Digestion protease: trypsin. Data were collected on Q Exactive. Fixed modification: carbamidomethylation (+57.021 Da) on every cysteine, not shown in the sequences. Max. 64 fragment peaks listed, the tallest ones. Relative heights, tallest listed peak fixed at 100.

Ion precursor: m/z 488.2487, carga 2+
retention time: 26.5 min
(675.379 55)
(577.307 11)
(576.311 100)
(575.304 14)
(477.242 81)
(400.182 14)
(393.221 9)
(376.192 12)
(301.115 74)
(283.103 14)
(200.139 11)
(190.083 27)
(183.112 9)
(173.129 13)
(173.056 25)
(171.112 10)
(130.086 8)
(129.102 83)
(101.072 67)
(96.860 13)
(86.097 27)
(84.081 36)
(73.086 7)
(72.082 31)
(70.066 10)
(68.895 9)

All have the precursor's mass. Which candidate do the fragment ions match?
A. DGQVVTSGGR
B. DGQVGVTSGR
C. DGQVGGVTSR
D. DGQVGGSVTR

DGQVVTSGGR, candidate A. A count of matched b and y ions gives 7 for A, 5 for B, 5 for C and 5 for D.

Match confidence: almost certain
Peak identities:
72.082,immonium V
101.072,immonium Q
173.056,b_2
283.103,b_3-H2O
301.115,b_3
376.192,y_4
393.221,y_8-H2O^2
400.182,b_4
477.242,y_5
576.311,y_6
675.379,y_7